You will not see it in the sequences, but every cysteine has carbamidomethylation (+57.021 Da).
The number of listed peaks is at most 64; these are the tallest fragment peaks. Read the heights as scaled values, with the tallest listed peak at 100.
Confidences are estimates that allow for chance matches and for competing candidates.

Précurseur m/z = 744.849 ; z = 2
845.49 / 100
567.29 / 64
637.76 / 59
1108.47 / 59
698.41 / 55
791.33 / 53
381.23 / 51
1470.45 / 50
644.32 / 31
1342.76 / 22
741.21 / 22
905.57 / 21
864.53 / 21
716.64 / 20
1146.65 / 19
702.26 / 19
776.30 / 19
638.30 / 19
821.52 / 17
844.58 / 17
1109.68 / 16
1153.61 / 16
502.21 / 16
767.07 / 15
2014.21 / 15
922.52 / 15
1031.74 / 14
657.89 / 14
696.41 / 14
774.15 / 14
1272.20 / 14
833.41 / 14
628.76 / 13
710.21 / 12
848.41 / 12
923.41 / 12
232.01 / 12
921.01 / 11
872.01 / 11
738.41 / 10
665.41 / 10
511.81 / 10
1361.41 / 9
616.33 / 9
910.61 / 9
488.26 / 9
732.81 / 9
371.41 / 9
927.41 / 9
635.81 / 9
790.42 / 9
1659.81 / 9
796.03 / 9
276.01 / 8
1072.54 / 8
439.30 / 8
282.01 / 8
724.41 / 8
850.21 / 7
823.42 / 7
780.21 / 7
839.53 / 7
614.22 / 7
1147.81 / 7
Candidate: DVQDWFMWYAK, probability 0.99
Mods: none
Chemical formula: C72H93N15O18S
Calculated monoisotopic mass: 1487.6544 Da
Protein match: 2-hydroxyglutaryl-CoA dehydratase, D-component (dnm_025890, A0A975GME0)
Residues: 134-144
Observed mass: 1487.683 Da
Order not shown by the fragments: D1-V2, D4-W5, Y9-K11
Marked peaks: y3 = 381.23, y4 = 567.29, a5 = 616.33, y9(2+) = 637.76, b5 = 644.32, y5 = 698.41, b6 = 791.33, y6 = 845.49, b7 = 922.52, b8 = 1108.47, y8 = 1146.65, y8 isotope = 1147.81

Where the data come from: The specimen is from Desulfonema magnum str. Montpellier. Cell pellets lysed in urea/thiourea buffer, reduced, alkylated, in-solution trypsin digest (1 µg); nanoLC trap-column with 25 cm C18 column, 240 min gradient; captive spray ESI, amaZon speed ETD ion trap, positive mode, top-20 MS/MS. Enzymatic digestion was performed using trypsin. Data were collected on Bruker Daltonics amaZon series. Low-resolution MS/MS; allow 0.5 m/z on fragment masses.